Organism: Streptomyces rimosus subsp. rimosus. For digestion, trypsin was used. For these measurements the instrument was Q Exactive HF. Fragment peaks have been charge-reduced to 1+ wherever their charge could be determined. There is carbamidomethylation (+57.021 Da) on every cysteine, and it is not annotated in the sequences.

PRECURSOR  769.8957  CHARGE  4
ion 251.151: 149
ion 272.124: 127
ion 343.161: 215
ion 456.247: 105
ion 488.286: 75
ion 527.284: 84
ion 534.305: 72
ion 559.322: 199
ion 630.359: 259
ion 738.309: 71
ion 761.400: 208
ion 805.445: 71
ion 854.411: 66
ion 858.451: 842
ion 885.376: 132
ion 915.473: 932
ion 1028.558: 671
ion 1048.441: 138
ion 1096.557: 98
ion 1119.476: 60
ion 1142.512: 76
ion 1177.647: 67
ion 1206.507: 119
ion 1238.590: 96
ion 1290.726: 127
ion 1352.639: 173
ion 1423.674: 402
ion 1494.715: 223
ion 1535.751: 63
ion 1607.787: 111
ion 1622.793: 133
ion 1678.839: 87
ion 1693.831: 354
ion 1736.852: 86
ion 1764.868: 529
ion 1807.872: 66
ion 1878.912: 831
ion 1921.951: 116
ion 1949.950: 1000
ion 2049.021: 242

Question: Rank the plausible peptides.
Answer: AAEAIAPTHPHPGVESGAANAVLGPMAAVVDR [0.99]

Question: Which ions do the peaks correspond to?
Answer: 272.124 b3, 343.161 b4, 456.247 b5, 488.286 y4, 527.284 b6, 559.322 y5, 630.359 y6, 761.400 y7, 858.451 y8, 915.473 y9, 1028.558 y10, 1096.557 b11, 1622.793 b17, 1693.831 b18, 1764.868 b19, 1878.912 b20, 1921.951 a21, 1949.950 b21, 2049.021 b22

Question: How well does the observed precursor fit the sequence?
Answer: By calculation the m/z is 769.8963, which means an error of -0.7 ppm.

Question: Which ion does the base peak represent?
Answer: The peak at m/z 1949.950 is the ion b21, which here means the first 21 residues (AAEAIAPTHPHPGVESGAANA), charge 1+.

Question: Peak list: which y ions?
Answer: y4, y5, y6, y7, y8, y9 and y10.